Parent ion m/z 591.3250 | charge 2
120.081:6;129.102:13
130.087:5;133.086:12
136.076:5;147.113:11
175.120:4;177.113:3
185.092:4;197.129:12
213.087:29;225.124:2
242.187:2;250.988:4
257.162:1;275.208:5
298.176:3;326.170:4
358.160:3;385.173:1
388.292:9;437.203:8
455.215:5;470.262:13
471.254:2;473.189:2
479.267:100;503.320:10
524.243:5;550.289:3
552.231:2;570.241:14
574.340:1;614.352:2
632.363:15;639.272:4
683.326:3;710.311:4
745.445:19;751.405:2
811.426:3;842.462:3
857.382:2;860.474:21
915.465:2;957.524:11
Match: [Gln->pyro-Glu]-QLPDLEDLKK (prob. 99%)
Monoisotopic mass: 1180.6340 Da | Mass error: +1.3 ppm | Cleavages seen: 8 of 9 | From protein: Carbohydrate sulfotransferase 15 (CHST15, Q7LFX5) | Position in protein: 169-178 | Precursor neutral mass: 1180.635 Da
Matched peaks: 129.102 [y1-H2O+] | 130.087 [y1-NH3+] | 147.113 [y1+] | 185.092 [internal PD-CO] | 197.129 [a2+] | 213.087 [internal PD] | 225.124 [b2+] | 242.187 [internal LK] | 275.208 [y2+] | 326.170 [internal LPD] | 358.160 [internal DLE] | 388.292 [y3+] | 437.203 [b4+] | 455.215 [internal PDLE] | 470.262 [y8-H2O++] | 473.189 [internal DLED] | 479.267 [y8++] | 503.320 [y4+] | 550.289 [b5+] | 570.241 [internal PDLED] | 614.352 [y5-H2O+] | 632.363 [y5+] | 683.326 [internal PDLEDL] | 745.445 [y6+] | 842.462 [y7-H2O+] | 860.474 [y7+] | 957.524 [y8+]

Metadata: Sample species: Homo sapiens. Protein digestion was performed with trypsin. Fragmentation | HCD.